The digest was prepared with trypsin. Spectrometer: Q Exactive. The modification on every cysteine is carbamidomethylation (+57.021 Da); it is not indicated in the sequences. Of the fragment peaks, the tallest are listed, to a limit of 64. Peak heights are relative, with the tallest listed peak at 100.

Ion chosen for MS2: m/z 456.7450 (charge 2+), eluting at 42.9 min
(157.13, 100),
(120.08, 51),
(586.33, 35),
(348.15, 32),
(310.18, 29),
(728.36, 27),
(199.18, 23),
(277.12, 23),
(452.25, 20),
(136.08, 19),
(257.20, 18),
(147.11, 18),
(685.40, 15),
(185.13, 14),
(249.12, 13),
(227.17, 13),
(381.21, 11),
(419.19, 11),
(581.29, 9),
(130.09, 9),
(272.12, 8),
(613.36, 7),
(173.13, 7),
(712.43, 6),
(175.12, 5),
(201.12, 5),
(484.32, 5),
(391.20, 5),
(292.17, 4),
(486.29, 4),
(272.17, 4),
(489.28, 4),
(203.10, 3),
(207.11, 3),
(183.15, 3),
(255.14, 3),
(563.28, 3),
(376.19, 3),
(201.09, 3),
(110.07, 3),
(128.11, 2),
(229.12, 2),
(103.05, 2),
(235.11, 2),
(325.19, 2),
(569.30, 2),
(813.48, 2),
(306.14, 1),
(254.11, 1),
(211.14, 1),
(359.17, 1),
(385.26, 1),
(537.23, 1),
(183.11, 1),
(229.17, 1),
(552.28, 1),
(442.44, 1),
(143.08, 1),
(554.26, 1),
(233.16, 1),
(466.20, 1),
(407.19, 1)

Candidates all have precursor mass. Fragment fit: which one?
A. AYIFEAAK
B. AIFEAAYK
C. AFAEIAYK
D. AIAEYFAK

B; AIFEAAYK. b and y ions matched in the spectrum: 2 for A, 7 for B, 4 for C and 3 for D.

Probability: 99%
Peaks accounted for: 147.11 [y1]; 310.18 [y2]; 381.21 [y3]; 452.25 [y4]; 581.29 [y5]; 728.36 [y6]; 185.13 [b2]; 130.09 [y1-NH3]; 292.17 [y2-H2O]; 563.28 [y5-H2O]; 157.13 [a2]; 143.08 [int AA]; 201.09 [int EA]; 207.11 [int AY-CO]; 235.11 [int AY]; 249.12 [int FE-CO]; 254.11 [int EAA-H2O]; 272.12 [int EAA]; 277.12 [int FE]; 306.14 [int AAY]; 348.15 [int FEA]; 419.19 [int FEAA]; 120.08 [immonium F]; 136.08 [immonium Y]
Probably co-isolated: VTVEVIPR (2+, m/z 456.78): 175.12 [y1]; 201.12 [b2]; 272.17 [y2]; 385.26 [y3]; 484.32 [y4]; 613.36 [y5]; 712.43 [y6]; 813.48 [y7]